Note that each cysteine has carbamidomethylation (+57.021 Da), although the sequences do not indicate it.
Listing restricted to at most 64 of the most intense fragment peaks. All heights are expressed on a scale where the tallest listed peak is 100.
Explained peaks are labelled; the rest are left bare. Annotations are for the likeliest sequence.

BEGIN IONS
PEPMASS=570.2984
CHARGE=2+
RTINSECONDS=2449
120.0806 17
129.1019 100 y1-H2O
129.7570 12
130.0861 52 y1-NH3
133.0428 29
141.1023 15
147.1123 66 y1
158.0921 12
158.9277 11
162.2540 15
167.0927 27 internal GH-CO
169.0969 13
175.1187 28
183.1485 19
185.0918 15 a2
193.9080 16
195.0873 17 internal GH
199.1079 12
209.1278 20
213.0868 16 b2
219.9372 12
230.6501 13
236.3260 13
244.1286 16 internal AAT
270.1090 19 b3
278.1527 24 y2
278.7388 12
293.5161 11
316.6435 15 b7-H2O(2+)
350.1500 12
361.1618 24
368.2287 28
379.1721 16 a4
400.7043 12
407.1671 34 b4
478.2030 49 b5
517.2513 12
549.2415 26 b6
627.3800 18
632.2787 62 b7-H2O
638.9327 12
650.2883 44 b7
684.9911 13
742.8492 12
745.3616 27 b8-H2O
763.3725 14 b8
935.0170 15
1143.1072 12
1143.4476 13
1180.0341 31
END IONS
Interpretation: [Delta:H(2)C(2)]-ADGHAATLVMK
Posterior probability: 0.90
PTMs: an acetaldehyde adduct on the N-terminus
Share of listed intensity explained: 56%
Cleavages seen: 9 of 10
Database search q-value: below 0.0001
Species: Homo sapiens
Residues the ladder does not order: A1-D2

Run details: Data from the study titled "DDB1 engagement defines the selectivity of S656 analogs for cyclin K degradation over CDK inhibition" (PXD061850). The sample was taken from Homo sapiens. Recorded for this sample: strain: OCI-AML5; material: cells. Proteolysis was carried out with trypsin. MS2 spectra: HCD, acquired on Q Exactive HF.